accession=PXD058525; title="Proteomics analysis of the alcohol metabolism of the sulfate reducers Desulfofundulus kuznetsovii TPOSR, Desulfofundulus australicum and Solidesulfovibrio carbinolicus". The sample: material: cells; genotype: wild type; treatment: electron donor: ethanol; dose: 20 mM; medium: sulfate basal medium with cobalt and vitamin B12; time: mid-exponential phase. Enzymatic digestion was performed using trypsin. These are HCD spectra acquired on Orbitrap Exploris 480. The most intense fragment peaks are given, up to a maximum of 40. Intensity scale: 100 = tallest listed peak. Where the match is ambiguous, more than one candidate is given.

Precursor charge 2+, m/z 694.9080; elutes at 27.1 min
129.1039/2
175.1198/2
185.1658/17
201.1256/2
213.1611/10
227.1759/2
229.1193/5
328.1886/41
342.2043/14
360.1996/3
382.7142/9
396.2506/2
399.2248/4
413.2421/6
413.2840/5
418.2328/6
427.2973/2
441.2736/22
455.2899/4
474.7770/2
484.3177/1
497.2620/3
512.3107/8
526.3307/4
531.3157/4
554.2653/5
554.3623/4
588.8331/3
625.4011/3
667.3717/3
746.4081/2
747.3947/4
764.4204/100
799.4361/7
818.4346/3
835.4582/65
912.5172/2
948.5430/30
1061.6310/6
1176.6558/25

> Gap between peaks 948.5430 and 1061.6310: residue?
Peak-to-peak difference 113.0880; matches leucine or isoleucine (L/I), residue mass 113.0841.

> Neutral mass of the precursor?
The expression (m/z − 1.00728) × 2 evaluates to 1387.801 Da.

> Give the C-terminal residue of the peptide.
Residue: arginine (R).

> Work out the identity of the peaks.
175.1198 [y1], 360.1996 [y3], 497.2620 [y4], 667.3717 [y6], 764.4204 [y7], 382.7142 [y7(2+)], 835.4582 [y8], 418.2328 [y8(2+)], 948.5430 [y9], 474.7770 [y9(2+)], 1061.6310 [y10], 531.3157 [y10(2+)], 1176.6558 [y11], 588.8331 [y11(2+)], 213.1611 [b2], 328.1886 [b3], 441.2736 [b4], 554.3623 [b5], 625.4011 [b6], 747.3947 [y7-17], 818.4346 [y8-17], 185.1658 [a2], 201.1256 [int ID-28], 227.1759 [int LL], 229.1193 [int ID], 342.2043 [int IDL], 413.2421 [int DLLA], 455.2899 [int IDLL]

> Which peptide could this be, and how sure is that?
VIDLLAPIGHGQR [confident]